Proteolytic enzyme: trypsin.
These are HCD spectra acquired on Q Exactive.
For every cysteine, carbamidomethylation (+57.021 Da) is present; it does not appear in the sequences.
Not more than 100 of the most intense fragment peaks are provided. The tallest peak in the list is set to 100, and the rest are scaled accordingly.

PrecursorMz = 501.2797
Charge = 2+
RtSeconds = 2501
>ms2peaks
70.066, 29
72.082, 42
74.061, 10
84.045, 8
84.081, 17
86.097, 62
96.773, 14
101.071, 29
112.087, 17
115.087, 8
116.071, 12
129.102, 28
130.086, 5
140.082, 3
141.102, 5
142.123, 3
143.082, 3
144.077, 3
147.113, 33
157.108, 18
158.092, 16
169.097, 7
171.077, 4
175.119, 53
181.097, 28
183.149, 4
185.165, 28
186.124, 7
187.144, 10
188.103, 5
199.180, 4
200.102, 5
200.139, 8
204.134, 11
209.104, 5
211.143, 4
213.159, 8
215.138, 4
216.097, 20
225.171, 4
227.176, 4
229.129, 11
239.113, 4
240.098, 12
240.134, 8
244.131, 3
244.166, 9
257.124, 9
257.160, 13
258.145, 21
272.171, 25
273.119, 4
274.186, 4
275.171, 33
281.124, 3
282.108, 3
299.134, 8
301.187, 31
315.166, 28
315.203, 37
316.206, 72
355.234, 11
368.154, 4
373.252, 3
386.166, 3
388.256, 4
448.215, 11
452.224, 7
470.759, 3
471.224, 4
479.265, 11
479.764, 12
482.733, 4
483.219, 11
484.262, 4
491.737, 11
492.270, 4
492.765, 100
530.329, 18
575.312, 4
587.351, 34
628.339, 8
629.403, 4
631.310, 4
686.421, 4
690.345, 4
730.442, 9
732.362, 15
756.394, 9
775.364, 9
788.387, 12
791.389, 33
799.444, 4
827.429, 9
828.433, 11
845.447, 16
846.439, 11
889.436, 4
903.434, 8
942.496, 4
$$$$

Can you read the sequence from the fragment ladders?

The precursor, m/z 501.2797 with charge state 2+, has neutral mass 1000.545 Da.

y ions read from the C-terminal end; the starting point is water plus a proton (19.018):
y1 175.119: +156.101 = R
y ion 631.310: +456.191 = an unresolved gap
y ion 732.362: +101.052 = T
y ion 845.447: +113.085 = L/I
How far from the last y ion to MH+? 156.11 = R

b ladder from the N-terminus, baseline proton = 1.007:
b ion 628.339: +627.332 = an unresolved gap
b ion 756.394: +128.055 = Q
b ion 827.429: +71.035 = A
Subtract the last b ion from the whole peptide (MH+, less water): 156.11 = R

Across the two ladders, b 628.339 to the complement of y 631.310: 257.09 = tentatively C(+57.02) + P, or E + Q, order unknown

Putting the steps together: RLT<257.09>QAR. This is not a full sequence. Leu and Ile weigh the same, so both are written L.

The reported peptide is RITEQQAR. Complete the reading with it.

The gap of 257.09 is EQ, calculated 257.101.
Calculated mass 1000.541 Da; observed 1000.545 Da.

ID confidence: secure, 99%
Assigned peaks:
175.119  y1
631.310  y5
732.362  y6
845.447  y7
628.339  b5
756.394  b6
827.429  b7
157.108  y1-18
158.092  y1-17
229.129  y2-17
484.262  y4-18
828.433  y7-17
799.444  a7
492.270  prec-18^2+
492.765  prec-17^2+
368.154  int EQQ-18
386.166  int EQQ
74.061  imm T
84.045  imm E-18
86.097  imm L/I
101.071  imm Q
112.087  imm R-17